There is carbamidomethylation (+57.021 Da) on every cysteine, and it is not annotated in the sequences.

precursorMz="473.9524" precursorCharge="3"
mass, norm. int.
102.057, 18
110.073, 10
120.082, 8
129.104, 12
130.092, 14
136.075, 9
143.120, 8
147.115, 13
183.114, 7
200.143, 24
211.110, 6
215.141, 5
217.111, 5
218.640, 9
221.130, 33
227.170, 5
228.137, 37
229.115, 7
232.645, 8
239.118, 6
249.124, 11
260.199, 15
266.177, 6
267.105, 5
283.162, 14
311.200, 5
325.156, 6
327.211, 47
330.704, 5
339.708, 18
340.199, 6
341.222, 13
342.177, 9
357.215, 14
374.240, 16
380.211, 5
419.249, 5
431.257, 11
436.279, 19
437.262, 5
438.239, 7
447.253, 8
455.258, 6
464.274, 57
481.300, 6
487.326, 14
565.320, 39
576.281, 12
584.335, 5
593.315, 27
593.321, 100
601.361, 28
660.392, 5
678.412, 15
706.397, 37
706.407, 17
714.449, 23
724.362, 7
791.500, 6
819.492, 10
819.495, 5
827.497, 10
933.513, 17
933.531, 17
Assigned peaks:
m/z 147.115: y1
m/z 260.199: y2
m/z 374.240: y3
m/z 487.326: y4
m/z 601.361: y5
m/z 714.449: y6
m/z 327.211: b3
m/z 464.274: b4
m/z 593.315: b5
m/z 706.397: b6
m/z 819.492: b7
m/z 933.531: b8
m/z 357.215: y3-NH3
m/z 584.335: y5-NH3
m/z 447.253: b4-NH3
m/z 576.281: b5-NH3
m/z 143.120: a2
m/z 436.279: a4
m/z 565.320: a5
m/z 342.177: int(NIN)
m/z 110.073: imm H
Rank 1: GIRHEIININLK, 99%
Modifications: none
Mass error: -0.3 ppm
Matched intensity: 45%
Bonds covered: 9 of 11
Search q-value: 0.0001
Species: Oryctolagus cuniculus
Order not shown by the fragments: G1-R3

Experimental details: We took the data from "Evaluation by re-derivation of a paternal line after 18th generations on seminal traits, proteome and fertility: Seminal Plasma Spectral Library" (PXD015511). Species: Oryctolagus cuniculus. Sample details: strain: paternal line R; material: seminal plasma; extract: 1D SDS-PAGE gel slices, in-gel trypsin digest. The digesting enzyme was trypsin. Spectrometer: TripleTOF 5600.